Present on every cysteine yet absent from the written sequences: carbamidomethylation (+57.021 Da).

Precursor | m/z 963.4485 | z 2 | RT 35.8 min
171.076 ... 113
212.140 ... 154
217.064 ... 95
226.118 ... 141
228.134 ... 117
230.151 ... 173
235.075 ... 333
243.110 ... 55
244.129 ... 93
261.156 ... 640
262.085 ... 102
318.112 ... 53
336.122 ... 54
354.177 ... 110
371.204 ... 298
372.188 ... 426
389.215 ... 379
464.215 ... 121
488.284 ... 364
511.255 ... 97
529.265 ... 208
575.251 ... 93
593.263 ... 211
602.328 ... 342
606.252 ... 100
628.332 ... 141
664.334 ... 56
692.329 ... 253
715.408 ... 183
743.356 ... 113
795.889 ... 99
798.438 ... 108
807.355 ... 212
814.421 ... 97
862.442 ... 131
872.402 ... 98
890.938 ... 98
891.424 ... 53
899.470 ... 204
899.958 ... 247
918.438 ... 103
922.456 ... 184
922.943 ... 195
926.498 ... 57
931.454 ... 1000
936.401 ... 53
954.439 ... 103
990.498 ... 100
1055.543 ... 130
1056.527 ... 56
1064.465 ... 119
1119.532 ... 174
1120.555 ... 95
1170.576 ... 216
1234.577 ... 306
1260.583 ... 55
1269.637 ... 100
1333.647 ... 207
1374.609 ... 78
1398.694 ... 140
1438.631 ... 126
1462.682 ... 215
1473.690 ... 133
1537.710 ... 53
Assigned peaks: y_2 261.156; y_3 389.215; y_4 488.284; y_5 602.328; y_6 715.408; y_7 862.442; y_8 990.498; y_9 1119.532; y_10 1234.577; y_11 1333.647; y_12 1462.682; y_13++ 795.889; b_2 235.075; b_3 336.122; b_4 464.215; b_5 593.263; b_6 692.329; b_7 807.355; b_8 936.401; b_9 1064.465; b_10++ 606.252; b_12 1438.631; b_13 1537.710; y_2-NH3 244.129; y_3-H2O 371.204; y_3-NH3 372.188; y_9-CH4SO 1055.543; y_10-CH4SO 1170.576; y_11-CH4SO 1269.637; y_12-CH4SO 1398.694; b_2-CH4SO 171.076; b_2-H2O 217.064; b_3-H2O 318.112; b_5-CH4SO 529.265; b_5-H2O 575.251; b_6-CH4SO 628.332; b_7-CH4SO 743.356; b_8-CH4SO 872.402; b_11-CH4SO 1260.583; b_13-CH4SO 1473.690; a_6 664.334; precursor-CH4SO++ 931.454; precursor-H2O++ 954.439; int TK-H2O 212.140; int LN 228.134; int TK 230.151; int QN 243.110
Possible peptides:
1. M[Oxidation]STKEVDEQM[Oxidation]LNVQNK, probability 0.99
Modifications: oxidation on M1 and oxidation on M10 | Elemental formula: C77H132N22O31S2 | Monoisotopic mass: 1924.8870 Da | Precursor mass error: -2.4 ppm | Explained intensity: 82% | Cleavages seen: 13 of 15 | Measured neutral mass: 1924.882 Da

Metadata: Proteolytic enzyme: trypsin. Source instrument: Q Exactive.